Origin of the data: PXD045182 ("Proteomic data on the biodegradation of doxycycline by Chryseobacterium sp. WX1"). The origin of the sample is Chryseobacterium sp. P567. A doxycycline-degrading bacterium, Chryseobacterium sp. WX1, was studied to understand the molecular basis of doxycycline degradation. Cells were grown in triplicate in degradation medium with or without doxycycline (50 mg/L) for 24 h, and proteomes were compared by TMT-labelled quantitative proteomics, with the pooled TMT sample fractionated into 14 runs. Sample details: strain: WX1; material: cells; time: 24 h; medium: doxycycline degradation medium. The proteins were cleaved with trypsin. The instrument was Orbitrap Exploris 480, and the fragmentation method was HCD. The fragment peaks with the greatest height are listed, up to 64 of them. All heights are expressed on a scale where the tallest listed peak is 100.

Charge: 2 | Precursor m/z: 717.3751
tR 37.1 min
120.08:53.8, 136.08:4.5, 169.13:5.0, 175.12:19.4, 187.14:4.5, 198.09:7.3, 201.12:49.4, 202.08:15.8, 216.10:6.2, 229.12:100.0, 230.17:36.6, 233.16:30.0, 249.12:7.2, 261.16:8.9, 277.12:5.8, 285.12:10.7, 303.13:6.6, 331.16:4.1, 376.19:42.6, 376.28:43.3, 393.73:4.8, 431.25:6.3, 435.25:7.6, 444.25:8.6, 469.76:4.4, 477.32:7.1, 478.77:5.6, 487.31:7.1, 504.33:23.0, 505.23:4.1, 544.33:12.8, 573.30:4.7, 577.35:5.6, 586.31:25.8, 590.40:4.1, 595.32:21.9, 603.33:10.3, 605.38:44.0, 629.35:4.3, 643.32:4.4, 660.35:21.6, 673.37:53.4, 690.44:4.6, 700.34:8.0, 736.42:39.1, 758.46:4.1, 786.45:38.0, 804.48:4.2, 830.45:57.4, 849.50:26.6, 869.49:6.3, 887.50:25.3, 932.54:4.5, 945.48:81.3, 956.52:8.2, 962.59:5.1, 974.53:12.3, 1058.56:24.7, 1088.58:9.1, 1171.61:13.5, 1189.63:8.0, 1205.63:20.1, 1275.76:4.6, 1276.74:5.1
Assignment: VEFIDIGGPSMLR
Match confidence: high
Calculated monoisotopic mass: 1432.7384 Da | Error: -1.9 ppm | Neutral mass: 1432.736 Da | Residues whose order the peaks leave open: V1-E2, I6-G7, P9-L12
Assigned peaks: 120.08 = immonium F; 175.12 = y1; 201.12 = a2; 229.12 = b2; 233.16 = int. FI-CO; 249.12 = int. EF-CO; 261.16 = int. FI; 277.12 = int. EF; 376.19 = b3; 505.23 = int. EFID; 603.33 = y5; 643.32 = y6-NH3; 660.35 = y6; 700.34 = y7-NH3; 830.45 = y8; 945.48 = y9; 1058.56 = y10; 1205.63 = y11